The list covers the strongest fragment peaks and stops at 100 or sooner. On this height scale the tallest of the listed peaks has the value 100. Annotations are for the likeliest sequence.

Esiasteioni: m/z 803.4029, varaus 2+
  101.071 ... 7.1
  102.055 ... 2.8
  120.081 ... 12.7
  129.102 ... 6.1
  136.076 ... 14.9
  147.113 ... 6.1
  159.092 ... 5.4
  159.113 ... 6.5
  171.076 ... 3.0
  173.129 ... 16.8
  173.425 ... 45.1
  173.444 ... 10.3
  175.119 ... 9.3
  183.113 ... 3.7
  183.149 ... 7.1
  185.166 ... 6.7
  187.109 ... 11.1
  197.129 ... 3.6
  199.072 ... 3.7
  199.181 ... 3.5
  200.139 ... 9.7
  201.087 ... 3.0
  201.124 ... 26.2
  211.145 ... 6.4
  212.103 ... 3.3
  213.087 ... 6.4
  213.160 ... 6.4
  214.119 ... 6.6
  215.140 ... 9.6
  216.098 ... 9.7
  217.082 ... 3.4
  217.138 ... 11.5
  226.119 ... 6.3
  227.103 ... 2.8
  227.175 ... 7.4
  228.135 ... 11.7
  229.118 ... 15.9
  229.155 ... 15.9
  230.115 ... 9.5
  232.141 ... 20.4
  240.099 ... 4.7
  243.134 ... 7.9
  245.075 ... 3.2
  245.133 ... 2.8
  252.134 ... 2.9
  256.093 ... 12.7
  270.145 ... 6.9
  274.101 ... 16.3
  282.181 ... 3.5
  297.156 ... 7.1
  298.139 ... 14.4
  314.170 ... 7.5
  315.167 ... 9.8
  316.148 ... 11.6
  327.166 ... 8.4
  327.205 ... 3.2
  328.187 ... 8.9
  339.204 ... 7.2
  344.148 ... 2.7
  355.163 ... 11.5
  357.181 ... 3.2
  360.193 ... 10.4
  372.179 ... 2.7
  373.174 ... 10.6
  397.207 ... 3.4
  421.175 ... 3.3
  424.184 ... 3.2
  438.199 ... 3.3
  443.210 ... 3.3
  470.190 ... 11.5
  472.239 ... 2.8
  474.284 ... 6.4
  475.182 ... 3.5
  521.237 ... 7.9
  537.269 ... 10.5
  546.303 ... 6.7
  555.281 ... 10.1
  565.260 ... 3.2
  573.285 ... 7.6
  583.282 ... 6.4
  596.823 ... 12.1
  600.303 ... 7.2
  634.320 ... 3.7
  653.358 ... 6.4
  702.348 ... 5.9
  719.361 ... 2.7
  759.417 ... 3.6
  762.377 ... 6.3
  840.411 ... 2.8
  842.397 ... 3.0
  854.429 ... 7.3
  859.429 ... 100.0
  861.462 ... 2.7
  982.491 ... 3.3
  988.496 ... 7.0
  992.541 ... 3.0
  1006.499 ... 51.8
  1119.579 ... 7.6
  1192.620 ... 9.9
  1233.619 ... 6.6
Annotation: y9 = 859.429, y10 = 1006.499, y2 = 232.141, b3 = 274.101, Imm-F = 120.081, b3-H2O = 256.093, b4-H2O = 355.163, b5-NH3 = 470.190, b4 = 373.174, int TVN = 315.167, y1 = 175.119, y5 = 521.237, y11 = 1119.579, int PGAI = 339.204, b6 = 600.303, int TVN-H2O = 297.156, y10-H2O = 988.496, y12 = 1233.619, b6-NH3 = 583.282, int PGA = 226.119, y8 = 762.377, y6 = 634.320, int VNI = 327.205, y9-NH3 = 842.397
Top candidate: GDTVNIFPGAISSDGR [high]
Formula: C68H108N20O25; Calculated monoisotopic mass: 1604.7794 Da; Error: +7.3 ppm; Share of listed intensity explained: 38%; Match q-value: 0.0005; Observed mass: 1604.791 Da; Order not fixed by the main ion series: G1-T3, G9-A10, S12-D14

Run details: The biological material was derived from Arabidopsis thaliana. Conditions of this sample: strain: T87 cell line; material: cultured cells; genotype: stably expressing 3xFLAG-10xHis-NRPE1 and GFP; extract: anti-FLAG affinity purified Pol V complex; medium: JPL3 medium. The protease used was trypsin. Instrument = Q Exactive; fragmentation = HCD.